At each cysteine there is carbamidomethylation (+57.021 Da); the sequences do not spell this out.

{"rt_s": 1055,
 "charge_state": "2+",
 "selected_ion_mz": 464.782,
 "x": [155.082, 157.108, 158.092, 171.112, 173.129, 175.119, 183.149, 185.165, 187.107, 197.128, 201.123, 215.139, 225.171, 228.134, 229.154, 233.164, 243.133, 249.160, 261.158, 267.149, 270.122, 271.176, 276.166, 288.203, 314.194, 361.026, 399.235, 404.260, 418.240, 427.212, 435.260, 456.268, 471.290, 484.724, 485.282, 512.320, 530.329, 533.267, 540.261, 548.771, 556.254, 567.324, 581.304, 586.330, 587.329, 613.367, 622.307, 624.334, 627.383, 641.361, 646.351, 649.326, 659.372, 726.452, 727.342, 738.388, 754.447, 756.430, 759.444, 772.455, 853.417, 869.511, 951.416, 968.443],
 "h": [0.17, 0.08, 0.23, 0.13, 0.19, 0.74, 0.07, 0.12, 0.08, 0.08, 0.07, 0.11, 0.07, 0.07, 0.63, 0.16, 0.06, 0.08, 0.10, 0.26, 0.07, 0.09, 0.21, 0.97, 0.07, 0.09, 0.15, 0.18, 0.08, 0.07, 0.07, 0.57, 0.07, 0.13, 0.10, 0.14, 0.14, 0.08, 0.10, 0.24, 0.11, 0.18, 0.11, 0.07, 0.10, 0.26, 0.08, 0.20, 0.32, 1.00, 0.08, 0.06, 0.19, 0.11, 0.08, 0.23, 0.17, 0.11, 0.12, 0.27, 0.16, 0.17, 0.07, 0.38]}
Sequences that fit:
- RLEIELR (90%)
Elemental formula: C40H73N13O12
Share of listed intensity explained: 47%
Stretches of unproven order: none
Peaks accounted for: y1+ 175.119, y2+ 288.203, y4+ 530.329, y5+ 659.372, y6+ 772.455, b3+ 399.235, b4+ 512.320, b5+ 641.361, b6+ 754.447, y1-H2O+ 157.108, y1-NH3+ 158.092, y2-NH3+ 271.176, b5-NH3+ 624.334, a5+ 613.367, a6+ 726.452, p-NH3++ 456.268, int(LE-CO) 215.139, int(LE) 243.133

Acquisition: The sample under study is from Nicotiana benthamiana. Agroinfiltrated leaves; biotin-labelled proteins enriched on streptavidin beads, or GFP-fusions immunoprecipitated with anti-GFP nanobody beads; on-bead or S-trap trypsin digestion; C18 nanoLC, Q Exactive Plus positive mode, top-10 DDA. Sample details: material: leaf; treatment: AZD-8055 (TOR inhibitor); dose: 10 µM. The protease used was trypsin. Frag. method: HCD.